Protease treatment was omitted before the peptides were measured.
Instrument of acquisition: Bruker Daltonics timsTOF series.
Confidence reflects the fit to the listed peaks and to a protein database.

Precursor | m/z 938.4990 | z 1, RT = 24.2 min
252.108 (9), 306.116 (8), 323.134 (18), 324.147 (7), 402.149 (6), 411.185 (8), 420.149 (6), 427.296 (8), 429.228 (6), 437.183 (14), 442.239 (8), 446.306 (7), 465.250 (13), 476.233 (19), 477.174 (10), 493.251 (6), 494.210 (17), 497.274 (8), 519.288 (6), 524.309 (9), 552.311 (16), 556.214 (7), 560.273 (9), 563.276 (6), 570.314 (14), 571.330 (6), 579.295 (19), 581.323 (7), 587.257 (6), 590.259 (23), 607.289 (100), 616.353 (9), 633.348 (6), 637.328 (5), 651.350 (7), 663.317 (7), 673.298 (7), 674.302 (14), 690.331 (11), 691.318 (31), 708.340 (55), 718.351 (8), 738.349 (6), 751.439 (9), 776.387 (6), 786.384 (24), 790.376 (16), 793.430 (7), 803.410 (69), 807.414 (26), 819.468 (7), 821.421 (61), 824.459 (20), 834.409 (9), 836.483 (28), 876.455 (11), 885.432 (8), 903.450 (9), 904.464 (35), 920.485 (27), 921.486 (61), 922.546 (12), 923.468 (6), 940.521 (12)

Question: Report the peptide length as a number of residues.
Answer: Its length is 9 residues.

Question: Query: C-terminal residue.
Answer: Valine (V).

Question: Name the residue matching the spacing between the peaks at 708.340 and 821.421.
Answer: The gap is 113.081, which matches leucine or isoleucine (L/I), residue mass 113.084.

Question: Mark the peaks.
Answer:
mz,ion
616.353,y6
824.459,y8 +HA
252.108,b2 +NH
437.183,b4 +AN
494.210,b5 +G
607.289,b6 +L
708.340,b7 +T
821.421,b8 +L
427.296,y4-H2O
807.414,y8-NH3
477.174,b5-NH3
590.259,b6-NH3
690.331,b7-H2O
691.318,b7-NH3
803.410,b8-H2O
579.295,a6
793.430,a8
920.485,prec-H2O
921.486,prec-NH3

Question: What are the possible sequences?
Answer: NHANGLTLV (very strong, 99%)

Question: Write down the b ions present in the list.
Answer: b2, b4, b5, b6, b7 and b8.

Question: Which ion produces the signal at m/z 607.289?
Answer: Peak m/z 607.289 -> b6: the first 6 residues (NHANGL), charge 1+.

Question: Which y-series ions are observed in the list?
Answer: y6 and y8.

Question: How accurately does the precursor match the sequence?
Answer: -6.8 ppm, based on a calculated m/z of 938.5054.